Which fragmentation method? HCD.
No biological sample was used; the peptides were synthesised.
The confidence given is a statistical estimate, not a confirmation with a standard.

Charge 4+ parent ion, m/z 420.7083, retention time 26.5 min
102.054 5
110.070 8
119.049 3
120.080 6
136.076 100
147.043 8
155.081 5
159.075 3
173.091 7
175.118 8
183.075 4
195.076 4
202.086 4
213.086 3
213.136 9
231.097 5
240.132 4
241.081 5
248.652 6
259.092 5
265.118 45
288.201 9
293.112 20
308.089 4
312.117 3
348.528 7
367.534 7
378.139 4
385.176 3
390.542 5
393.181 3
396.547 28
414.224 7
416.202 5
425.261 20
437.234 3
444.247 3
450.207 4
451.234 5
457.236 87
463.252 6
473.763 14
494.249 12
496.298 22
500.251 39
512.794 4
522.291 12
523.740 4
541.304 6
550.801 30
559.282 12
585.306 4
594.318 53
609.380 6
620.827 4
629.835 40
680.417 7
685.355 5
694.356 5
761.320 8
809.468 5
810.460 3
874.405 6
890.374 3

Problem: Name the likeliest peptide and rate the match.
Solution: YEEASGPHEALAHLR - confident, 99%

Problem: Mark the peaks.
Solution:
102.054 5 imm. E
110.070 8 imm. H
119.049 3 n/a
120.080 6 n/a
136.076 100 imm. Y
147.043 8 n/a
155.081 5 internal-GP
159.075 3 internal-AS
173.091 7 n/a
175.118 8 y1
183.075 4 n/a
195.076 4 n/a
202.086 4 n/a
213.086 3 n/a
213.136 9 y3^2+
231.097 5 internal-EE-28
240.132 4 n/a
241.081 5 internal-EE-18
248.652 6 y4^2+
259.092 5 internal-EE
265.118 45 a2
288.201 9 y2
293.112 20 b2
308.089 4 n/a
312.117 3 n/a
348.528 7 y9^3+
367.534 7 y10^3+
378.139 4 n/a
385.176 3 n/a
390.542 5 n/a
393.181 3 n/a
396.547 28 y11^3+
414.224 7 n/a
416.202 5 p-18^4+
425.261 20 y3
437.234 3 n/a
444.247 3 n/a
450.207 4 n/a
451.234 5 n/a
457.236 87 n/a
463.252 6 n/a
473.763 14 y8^2+
494.249 12 n/a
496.298 22 y4
500.251 39 n/a
512.794 4 n/a
522.291 12 y9^2+
523.740 4 n/a
541.304 6 n/a
550.801 30 y10^2+
559.282 12 n/a
585.306 4 y11-18^2+
594.318 53 y11^2+
609.380 6 y5
620.827 4 y12-18^2+
629.835 40 y12^2+
680.417 7 y6
685.355 5 y13-18^2+
694.356 5 y13^2+
761.320 8 n/a
809.468 5 y7
810.460 3 n/a
874.405 6 n/a
890.374 3 n/a

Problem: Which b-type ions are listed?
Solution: b2.

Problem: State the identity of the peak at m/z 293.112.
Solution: m/z 293.112 corresponds to b2, i.e. the first 2 residues (YE), charge 1+.

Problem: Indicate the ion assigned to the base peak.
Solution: Peak m/z 136.076 -> imm. Y: the immonium ion of tyrosine.